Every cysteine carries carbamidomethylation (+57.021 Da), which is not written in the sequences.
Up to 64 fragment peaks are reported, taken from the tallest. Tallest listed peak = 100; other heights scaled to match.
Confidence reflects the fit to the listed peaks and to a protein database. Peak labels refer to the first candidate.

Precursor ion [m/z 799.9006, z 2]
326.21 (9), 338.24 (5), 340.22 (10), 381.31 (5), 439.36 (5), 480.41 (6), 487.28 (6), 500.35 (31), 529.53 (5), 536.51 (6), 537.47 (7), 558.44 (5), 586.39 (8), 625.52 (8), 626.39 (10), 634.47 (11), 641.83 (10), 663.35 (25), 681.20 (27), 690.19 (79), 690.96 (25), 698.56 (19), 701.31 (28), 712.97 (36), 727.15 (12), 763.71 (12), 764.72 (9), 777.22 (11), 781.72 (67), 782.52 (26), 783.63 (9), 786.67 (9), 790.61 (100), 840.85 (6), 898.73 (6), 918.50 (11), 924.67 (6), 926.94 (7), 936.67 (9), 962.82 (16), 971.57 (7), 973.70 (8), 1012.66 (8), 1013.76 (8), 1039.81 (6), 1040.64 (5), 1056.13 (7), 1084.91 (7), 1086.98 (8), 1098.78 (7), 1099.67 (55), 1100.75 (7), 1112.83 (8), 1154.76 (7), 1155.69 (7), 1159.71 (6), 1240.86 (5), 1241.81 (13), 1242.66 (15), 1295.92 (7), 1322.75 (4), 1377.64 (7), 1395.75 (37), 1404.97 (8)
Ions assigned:
m/z 500.35: y5
m/z 663.35: y6
m/z 898.73: y8
m/z 1112.83: y10
m/z 1241.81: y11
m/z 487.28: b4
m/z 586.39: b5
m/z 701.31: b6
m/z 936.67: b8
m/z 1099.67: b9
m/z 712.97: b12(2+)
m/z 340.22: b3-H2O
m/z 918.50: b8-H2O
m/z 558.44: a5
m/z 790.61: precursor-H2O(2+)
m/z 1100.75: b9 iso1
Call: HGYEVDK(+8.01)VYPVEGV
ID confidence: very high, 99%
Theoretical neutral mass: 1597.7868 Da | Precursor error: -0.1 ppm | Share of listed intensity explained: 37% | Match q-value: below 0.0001 | Protein match: Homoserine dehydrogenase (metL, A0A0H3K8E1) | Position in protein: 413-426 | Protein's organism: Staphylococcus aureus | Observed mass: 1597.787 Da

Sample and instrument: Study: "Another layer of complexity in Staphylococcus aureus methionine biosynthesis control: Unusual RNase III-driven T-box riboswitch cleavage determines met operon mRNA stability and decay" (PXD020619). Organism of origin: Staphylococcus aureus subsp. aureus str. Newman. Recorded for this sample: strain: Newman; material: cells; medium: chemically defined medium without methionine; treatment: methionine addition after methionine deprivation; dose: 10 mM methionine. Proteolytic enzyme: trypsin. Expect fragment mass errors of up to 0.5 m/z.